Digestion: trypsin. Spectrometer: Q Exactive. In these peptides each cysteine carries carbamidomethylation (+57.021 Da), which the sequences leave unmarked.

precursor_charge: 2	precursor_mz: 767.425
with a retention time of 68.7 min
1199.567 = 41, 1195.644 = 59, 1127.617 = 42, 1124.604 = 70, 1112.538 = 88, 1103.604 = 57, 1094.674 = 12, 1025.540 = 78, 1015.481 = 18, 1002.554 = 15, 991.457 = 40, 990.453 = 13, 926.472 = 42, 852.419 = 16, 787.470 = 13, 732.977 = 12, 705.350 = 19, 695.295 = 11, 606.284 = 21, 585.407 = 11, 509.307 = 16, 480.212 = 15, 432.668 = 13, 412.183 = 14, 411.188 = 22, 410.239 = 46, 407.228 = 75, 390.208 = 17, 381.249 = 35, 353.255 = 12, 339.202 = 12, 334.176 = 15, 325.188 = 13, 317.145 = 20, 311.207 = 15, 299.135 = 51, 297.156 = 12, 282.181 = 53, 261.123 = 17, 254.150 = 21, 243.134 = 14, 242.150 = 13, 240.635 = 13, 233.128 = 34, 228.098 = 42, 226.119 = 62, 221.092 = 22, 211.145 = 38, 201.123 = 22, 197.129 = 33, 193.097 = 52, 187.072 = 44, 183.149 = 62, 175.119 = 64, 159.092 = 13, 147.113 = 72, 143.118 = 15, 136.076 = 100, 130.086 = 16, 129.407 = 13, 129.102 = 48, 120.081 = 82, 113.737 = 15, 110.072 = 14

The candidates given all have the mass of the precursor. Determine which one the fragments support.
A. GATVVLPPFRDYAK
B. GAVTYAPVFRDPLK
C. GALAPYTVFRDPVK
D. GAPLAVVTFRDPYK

Best fit: D
Matched b and y ions by option: 1 for A, 1 for B, 4 for C and 11 for D.

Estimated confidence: 99%
Interpreted peaks:
m/z 136.08: immonium Y
m/z 120.08: immonium F
m/z 1025.54: y8+
m/z 407.23: y3+
m/z 147.11: y1+
m/z 1124.60: y9+
m/z 226.12: b3+
m/z 1195.64: y10+
m/z 282.18: int. APL
m/z 129.10: y1-H2O+
m/z 410.24: b5+
m/z 1127.62: b11+
m/z 926.47: y7+
m/z 381.25: int. PLAV
m/z 509.31: b6+
m/z 130.09: y1-NH3+
m/z 311.21: a4+
m/z 339.20: b4+